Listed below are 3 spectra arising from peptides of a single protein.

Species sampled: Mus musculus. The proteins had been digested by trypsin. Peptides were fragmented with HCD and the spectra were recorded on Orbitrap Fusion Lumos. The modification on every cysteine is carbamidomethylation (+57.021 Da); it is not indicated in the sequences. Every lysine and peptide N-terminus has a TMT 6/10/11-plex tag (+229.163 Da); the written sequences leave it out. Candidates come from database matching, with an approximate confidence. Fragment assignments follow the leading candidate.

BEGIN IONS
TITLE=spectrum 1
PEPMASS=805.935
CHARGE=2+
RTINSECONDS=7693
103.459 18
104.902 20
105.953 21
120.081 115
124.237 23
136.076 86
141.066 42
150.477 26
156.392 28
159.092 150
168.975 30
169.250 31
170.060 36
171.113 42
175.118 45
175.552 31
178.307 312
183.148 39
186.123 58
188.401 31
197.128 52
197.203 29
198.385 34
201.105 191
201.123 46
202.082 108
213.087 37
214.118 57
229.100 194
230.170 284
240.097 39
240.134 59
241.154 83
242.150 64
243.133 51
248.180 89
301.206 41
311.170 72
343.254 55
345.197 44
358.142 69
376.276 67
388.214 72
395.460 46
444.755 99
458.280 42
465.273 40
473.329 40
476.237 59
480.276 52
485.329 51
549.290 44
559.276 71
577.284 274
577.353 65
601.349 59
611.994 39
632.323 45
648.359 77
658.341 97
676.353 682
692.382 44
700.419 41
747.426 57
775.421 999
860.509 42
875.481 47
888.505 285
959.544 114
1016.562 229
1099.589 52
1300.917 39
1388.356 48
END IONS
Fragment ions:
- b1, 345.197
- b2, 476.237
- b3, 577.284
- b4, 676.353
- b5, 775.421
- b6, 888.505
- b7, 959.544
- b8, 1016.562
- b3-H2O, 559.276
- b4-H2O, 658.341
- a3, 549.290
- a4, 648.359
- a5, 747.426
- a6, 860.509
- GL internal, 171.113
- NV-CO internal, 186.123
- TV internal, 201.123
- SN internal, 202.082
- NV internal, 214.118
- IAG internal, 242.150
- Imm-Y, 136.076
- whole tag, 230.170
What it could be:
  DMTVVIAGLSNVY (0.99)

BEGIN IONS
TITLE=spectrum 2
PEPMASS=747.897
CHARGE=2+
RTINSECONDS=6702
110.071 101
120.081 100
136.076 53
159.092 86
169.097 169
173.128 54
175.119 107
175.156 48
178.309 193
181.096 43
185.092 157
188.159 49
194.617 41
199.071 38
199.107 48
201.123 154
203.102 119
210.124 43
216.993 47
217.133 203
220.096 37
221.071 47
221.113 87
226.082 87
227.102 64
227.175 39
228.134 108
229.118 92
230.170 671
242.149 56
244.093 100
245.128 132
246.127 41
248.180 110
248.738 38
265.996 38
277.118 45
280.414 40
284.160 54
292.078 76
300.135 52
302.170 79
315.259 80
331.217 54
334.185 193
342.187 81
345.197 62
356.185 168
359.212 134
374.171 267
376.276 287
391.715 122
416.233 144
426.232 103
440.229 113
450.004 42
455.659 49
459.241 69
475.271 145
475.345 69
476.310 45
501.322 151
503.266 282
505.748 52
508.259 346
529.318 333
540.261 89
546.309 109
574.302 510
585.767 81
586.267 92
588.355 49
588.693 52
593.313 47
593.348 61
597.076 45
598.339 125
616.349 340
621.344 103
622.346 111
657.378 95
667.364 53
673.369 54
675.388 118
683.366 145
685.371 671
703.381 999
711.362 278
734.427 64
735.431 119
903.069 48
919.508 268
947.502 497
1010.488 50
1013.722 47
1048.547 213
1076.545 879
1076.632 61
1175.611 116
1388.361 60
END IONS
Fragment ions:
- y2, 221.113
- b1, 359.212
- b2, 416.233
- b3, 529.318
- b4, 616.349
- b5, 703.381
- b7, 947.502
- b8, 1076.545
- b9, 1175.611
- y2-H2O, 203.102
- y3-H2O, 302.170
- b4-H2O, 598.339
- b5-H2O, 685.371
- a1, 331.217
- a3, 501.322
- a4, 588.355
- a5, 675.388
- a7, 919.508
- a8, 1048.547
- PFE internal, 374.171
- Imm-F, 120.081
- whole tag, 230.170
What it could be:
  EGISSPFEVVTT (0.99)

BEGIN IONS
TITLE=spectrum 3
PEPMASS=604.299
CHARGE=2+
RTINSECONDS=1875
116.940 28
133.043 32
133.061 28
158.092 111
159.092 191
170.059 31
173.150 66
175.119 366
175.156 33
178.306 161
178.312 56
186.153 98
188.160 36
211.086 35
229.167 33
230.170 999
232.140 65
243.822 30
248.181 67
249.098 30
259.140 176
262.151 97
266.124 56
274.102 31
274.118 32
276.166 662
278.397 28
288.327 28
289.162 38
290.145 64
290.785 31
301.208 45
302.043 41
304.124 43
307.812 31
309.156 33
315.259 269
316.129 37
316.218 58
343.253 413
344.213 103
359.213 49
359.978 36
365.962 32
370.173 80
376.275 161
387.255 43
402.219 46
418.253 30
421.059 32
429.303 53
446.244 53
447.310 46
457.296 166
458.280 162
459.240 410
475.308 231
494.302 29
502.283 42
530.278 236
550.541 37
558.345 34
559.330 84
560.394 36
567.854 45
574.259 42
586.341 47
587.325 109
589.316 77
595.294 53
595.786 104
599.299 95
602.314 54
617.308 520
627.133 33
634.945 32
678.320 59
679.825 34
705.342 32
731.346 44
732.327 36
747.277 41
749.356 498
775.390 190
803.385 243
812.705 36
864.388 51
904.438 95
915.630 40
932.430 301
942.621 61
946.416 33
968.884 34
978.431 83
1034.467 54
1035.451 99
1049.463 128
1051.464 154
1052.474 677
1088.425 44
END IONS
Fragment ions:
- y1, 175.119
- y2, 276.166
- y5, 678.320
- y6, 749.356
- y7, 864.388
- b1, 344.213
- b2, 459.240
- b3, 530.278
- b4, 617.308
- b5, 803.385
- b6, 932.430
- y1-NH3, 158.092
- y2-NH3, 259.140
- y4-NH3, 574.259
- y6-H2O, 731.346
- y6-NH3, 732.327
- b4-H2O, 599.299
- a1, 316.218
- a3, 502.283
- a4, 589.316
- a5, 775.390
- a6, 904.438
- precursor-H2O++, 595.294
- precursor-NH3++, 595.786
- DAS internal, 274.102
- Imm-W, 159.092
- whole tag, 230.170
What it could be:
  NDASWETR (0.99)

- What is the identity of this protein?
  Neutral ceramidase (Asah2, Q9JHE3).

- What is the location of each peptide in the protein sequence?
  DMTVVIAGLSNVY (540-552), NDASWETR (687-694), EGISSPFEVVTT (745-756).

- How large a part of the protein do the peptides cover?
  Residue count: 33 covered of 756 total (4%).